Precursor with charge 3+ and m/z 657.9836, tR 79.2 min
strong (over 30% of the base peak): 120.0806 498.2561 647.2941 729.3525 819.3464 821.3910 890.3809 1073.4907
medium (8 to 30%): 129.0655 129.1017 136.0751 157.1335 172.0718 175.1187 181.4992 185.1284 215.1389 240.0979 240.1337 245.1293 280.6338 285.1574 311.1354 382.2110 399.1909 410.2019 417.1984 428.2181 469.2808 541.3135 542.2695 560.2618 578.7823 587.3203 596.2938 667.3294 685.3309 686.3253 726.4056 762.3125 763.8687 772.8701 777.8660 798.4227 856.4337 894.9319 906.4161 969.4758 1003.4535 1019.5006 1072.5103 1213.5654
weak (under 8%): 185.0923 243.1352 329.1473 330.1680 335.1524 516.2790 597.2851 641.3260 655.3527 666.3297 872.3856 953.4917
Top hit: EQAVWALGNIAGDSPQC(+57.02)R
How sure: 0.99
Mods: carbamidomethylation on C17; Chemical formula: C83H130N26O28S; Monoisotopic mass: 1970.9269 Da; Error: +1.1 ppm; Explained intensity: 52%; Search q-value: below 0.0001; Protein: Importin subunit alpha (TGME49_252290, A0A125YID0); Residues: 188-205; Taxon: Toxoplasma gondii; Residues whose order the peaks leave open: E1-A3, W5-A6, G8-N9, P15-Q16
Labelled peaks: [(175.1187, "y1 +R"), (335.1524, "y2 +C(+57.02)"), (560.2618, "y4 +PQ"), (280.6338, "y4 2+"), (647.2941, "y5 +S"), (762.3125, "y6 +D"), (819.3464, "y7 +G"), (890.3809, "y8 +A"), (1003.4535, "y9 +I"), (772.8701, "y14 2+"), (329.1473, "b3 +EQA"), (428.2181, "b4 +V"), (685.3309, "b6 +WA"), (798.4227, "b7 +L"), (969.4758, "b9 +GN"), (763.8687, "y14-H2O 2+"), (240.0979, "b2-H2O"), (311.1354, "b3-H2O"), (410.2019, "b4-H2O"), (596.2938, "b5-H2O"), (667.3294, "b6-H2O"), (129.0655, "AG internal"), (157.1335, "AL-CO internal"), (172.0718, "GN internal"), (185.0923, "SP internal"), (185.1284, "AL internal"), (285.1574, "LGN internal")]

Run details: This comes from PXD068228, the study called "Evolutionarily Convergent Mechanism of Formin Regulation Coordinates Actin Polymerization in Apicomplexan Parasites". The sample is from Toxoplasma gondii ME49. Sample conditions: strain: ME49; extract: in-gel tryptic digest. The protein sample was treated with trypsin for digestion. Mass spectrometer used: Orbitrap Eclipse.